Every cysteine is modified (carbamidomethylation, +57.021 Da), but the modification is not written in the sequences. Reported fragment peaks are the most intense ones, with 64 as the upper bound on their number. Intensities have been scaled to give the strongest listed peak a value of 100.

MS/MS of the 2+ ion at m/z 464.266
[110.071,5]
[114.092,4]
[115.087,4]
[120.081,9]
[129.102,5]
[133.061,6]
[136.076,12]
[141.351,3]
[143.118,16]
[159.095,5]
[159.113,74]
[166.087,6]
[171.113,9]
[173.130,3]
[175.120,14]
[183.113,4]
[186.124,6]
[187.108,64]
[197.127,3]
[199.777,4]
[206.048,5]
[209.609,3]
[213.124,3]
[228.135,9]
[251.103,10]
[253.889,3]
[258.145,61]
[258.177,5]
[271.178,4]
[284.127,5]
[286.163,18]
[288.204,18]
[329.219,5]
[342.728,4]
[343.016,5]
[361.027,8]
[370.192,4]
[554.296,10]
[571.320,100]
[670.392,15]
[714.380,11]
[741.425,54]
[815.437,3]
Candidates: {"SVAVPGEIR": "high, 99%"}
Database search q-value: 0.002
Interpreted peaks: 143.12: int VA-CO | 159.11: a2 | 171.11: int VA | 175.12: y1 | 187.11: b2 | 197.13: int VP | 258.15: b3 | 271.18: y2-NH3 | 284.13: int PGE | 286.16: y5++ | 288.20: y2 | 554.30: y5-NH3 | 571.32: y5 | 670.39: y6 | 741.43: y7

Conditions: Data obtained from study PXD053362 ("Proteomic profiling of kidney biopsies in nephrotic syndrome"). The sample was taken from Homo sapiens. Kidney biopsies from children and adults with idiopathic nephrotic syndrome, classified as minimal change disease or focal segmental glomerulosclerosis across three age groups, were laser-microdissected into glomeruli and tubulointerstitium and analysed by label-free proteomics. The aim was to find proteomic patterns related to histological pattern and age. Sample conditions: material: laser-microdissected kidney biopsy tissue (FFPE); clinical group: idiopathic nephrotic syndrome. Peptides were produced with trypsin as the protease. Acquired on Orbitrap Exploris 480 with HCD.